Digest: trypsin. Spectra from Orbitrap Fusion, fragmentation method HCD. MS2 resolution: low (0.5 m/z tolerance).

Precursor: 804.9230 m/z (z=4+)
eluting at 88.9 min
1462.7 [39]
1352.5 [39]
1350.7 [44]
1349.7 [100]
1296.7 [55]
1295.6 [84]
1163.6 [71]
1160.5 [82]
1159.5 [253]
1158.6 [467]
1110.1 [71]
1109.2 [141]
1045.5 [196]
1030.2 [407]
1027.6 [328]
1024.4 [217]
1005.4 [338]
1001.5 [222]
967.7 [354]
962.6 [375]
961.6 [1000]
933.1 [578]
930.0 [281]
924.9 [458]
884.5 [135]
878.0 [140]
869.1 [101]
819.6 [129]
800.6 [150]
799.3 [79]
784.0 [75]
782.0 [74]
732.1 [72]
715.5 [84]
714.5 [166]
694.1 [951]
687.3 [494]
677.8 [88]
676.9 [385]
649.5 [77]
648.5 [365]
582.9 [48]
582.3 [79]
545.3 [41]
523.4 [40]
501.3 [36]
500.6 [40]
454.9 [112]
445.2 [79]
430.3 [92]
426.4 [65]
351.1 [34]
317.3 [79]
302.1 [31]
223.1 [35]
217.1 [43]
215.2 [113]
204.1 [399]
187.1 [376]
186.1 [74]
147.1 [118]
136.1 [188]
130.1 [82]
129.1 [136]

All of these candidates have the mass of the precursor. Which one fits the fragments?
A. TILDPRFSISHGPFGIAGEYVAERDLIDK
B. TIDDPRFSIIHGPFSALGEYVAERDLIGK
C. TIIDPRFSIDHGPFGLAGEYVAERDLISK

Answer: B
Matched b and y ions per candidate: 9 for A, 37 for B and 18 for C.

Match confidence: 99%
Identified fragments: 961.6: y18++, 933.1: y17++, 687.3: y19+++, 1158.6: b10 or b21++, 924.9: y25+++, 1030.2: y19++, 204.1: y2, 676.9: b12++, 187.1: a2, 648.5: b11++, 967.7: b26+++, 1005.4: b27+++, 1027.6: b19++, 930.0: b25+++, 1001.5: y27+++, 1024.4: b28+++, 1045.5: b9, 136.1: Imm-Y, 800.6: prec-H2O++++, 1109.2: b20++, 878.0: b16++, 129.1: y1-H2O, 884.5: y16++ or y8-NH3, 147.1: y1, 215.2: b2, 869.1: b16-H2O++, 1349.7: y12, 430.3: y4, 1295.6: b11, 317.3: y3, 582.3: y10++, 799.3: b14++, 445.2: b4, 186.1: y2-H2O, 732.1: y13++, 1163.6: y10, 1296.7: b11 M+1, 1350.7: y12 M+1, 545.3: y5, 523.4: b9++, 1352.5: b12, 1462.7: y13, 223.1: b4++, 351.1: y6++, 302.1: a3